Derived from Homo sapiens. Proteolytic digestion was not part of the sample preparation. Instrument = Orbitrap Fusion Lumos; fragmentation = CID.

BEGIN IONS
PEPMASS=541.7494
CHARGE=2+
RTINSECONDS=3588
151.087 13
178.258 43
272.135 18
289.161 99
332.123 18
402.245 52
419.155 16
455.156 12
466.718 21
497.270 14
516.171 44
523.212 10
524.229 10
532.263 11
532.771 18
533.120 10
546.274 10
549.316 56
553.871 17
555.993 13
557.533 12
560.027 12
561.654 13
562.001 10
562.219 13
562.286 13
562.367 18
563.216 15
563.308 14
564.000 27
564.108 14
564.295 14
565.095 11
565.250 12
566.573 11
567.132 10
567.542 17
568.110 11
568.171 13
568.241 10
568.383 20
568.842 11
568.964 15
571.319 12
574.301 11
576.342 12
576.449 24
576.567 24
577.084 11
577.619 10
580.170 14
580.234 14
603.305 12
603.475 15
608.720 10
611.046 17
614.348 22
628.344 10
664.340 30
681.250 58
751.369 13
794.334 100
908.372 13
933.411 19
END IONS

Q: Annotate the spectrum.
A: 289.16 is y2+ +NR, 402.25 is y3+ +I, 549.32 is y4+ +F, 664.34 is y5+ +D, 751.37 is y6+ +S, 332.12 is b3+ +(-17.03)-QGY, 419.16 is b4+ +S, 681.25 is b6+ +DF, 794.33 is b7+ +I, 908.37 is b8+ +N, 272.14 is y2-NH3+, 516.17 is b5-H2O+

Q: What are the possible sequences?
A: (-17.03)-QGYSDFINR - confident

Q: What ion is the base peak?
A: The signal at m/z 794.334 is annotated b7+: the first 7 residues (QGYSDFI), charge 1+.